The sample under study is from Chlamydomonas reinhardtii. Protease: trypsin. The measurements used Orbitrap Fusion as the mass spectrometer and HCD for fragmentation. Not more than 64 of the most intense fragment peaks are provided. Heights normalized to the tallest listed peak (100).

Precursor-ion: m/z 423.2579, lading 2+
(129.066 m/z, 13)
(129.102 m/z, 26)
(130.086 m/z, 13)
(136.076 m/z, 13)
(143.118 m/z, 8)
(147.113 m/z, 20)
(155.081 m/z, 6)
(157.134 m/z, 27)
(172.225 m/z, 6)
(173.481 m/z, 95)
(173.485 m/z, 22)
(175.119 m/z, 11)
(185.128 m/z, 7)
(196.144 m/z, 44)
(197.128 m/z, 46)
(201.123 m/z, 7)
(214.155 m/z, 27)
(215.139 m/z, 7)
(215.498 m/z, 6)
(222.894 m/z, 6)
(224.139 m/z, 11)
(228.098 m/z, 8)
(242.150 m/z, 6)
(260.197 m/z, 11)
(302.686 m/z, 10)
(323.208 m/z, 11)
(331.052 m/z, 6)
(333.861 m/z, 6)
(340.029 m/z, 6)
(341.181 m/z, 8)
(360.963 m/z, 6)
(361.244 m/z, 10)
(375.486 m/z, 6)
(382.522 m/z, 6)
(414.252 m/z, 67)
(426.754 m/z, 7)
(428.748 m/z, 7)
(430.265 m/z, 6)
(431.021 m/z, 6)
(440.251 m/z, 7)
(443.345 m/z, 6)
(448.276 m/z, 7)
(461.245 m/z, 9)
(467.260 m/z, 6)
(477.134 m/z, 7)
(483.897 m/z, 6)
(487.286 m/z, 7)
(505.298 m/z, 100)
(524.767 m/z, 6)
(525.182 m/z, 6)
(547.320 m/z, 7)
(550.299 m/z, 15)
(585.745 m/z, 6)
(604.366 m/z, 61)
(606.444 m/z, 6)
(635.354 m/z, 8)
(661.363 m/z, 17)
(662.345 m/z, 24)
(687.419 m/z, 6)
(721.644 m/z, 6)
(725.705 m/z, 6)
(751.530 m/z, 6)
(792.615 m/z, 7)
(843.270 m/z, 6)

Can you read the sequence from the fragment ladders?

Precursor at m/z 423.2579 and 2+, hence neutral mass 844.501 Da.

For the y series, read from the C-terminus and start from water plus a proton (19.018):
y1 147.113: +128.095 = K
y2 260.197: +113.084 = L/I
y3 361.244: +101.047 = T
y4 448.276: +87.032 = S
y5 505.298: +57.022 = G
y6 604.366: +99.068 = V
Step from the last y ion to MH+: 241.14 = a gap that may be L/I + Q (this step gives no order)

These steps get as far as [241.14 Da]VGSTLK, leaving the gaps open. Mass does not tell L from I, so L stands for either.

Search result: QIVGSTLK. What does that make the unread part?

QI weighs 241.143, for the gap of 241.14.
Its calculated mass is 844.502 Da, and the precursor gives 844.501.

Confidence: 99%
Interpreted peaks: 129.102 y1-18, 130.086 y1-17, 147.113 y1, 214.155 a2, 224.139 b2-18, 242.150 b2, 260.197 y2, 302.686 y6^2+, 323.208 b3-18, 361.244 y3, 414.252 precursor-18^2+, 430.265 y4-18, 448.276 y4, 467.260 b5-18, 487.286 y5-18, 505.298 y5, 604.366 y6